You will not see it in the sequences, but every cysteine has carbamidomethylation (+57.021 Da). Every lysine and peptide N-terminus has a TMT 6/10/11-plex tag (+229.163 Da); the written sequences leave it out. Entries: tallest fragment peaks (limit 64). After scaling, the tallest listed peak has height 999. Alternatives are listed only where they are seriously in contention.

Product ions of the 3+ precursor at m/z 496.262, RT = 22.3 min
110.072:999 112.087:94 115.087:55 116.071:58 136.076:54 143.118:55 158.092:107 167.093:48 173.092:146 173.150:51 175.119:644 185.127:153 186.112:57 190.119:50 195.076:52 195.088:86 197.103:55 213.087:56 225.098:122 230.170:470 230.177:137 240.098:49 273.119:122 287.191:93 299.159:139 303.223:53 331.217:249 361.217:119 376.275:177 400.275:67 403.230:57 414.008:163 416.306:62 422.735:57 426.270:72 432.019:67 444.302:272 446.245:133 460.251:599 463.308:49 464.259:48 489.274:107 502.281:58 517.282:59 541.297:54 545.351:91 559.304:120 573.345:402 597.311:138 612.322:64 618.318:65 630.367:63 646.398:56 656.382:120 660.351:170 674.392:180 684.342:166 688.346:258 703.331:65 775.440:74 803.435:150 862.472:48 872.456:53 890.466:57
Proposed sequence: TLETESHGLDR [high, 99%]
Mods: only the fixed ones
Chemical formula: C59[13C]4H104N17[15N]O23
Calculated monoisotopic mass: 1485.7626 Da
Backbone bonds with an ion: 9 of 10
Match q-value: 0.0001
Source protein: Signal-induced proliferation-associated 1-like protein 1 (SIPA1L1, O43166)
Observed mass: 1485.764 Da
Residues whose order the peaks leave open: L9-D10
Annotated peaks:
110.072,imm H
112.087,imm R-NH3
158.092,y1-NH3
167.093,internal HG-CO
175.119,y1
195.088,internal HG
197.103,internal SH-CO
225.098,internal SH
230.170,intact tag
273.119,y2-NH3
299.159,y5²⁺
303.223,a1
331.217,b1
403.230,y3
416.306,a2
444.302,b2
460.251,y4
545.351,a3
573.345,b3
597.311,y5
646.398,a4
656.382,b4-H2O
674.392,b4
684.342,y6
775.440,a5
803.435,b5
862.472,a6
872.456,b6-H2O
890.466,b6

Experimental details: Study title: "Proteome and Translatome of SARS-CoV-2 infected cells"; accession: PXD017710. Species sampled: Homo sapiens. The digest was prepared with trypsin. Fragment spectra were generated by HCD and measured on Q Exactive HF.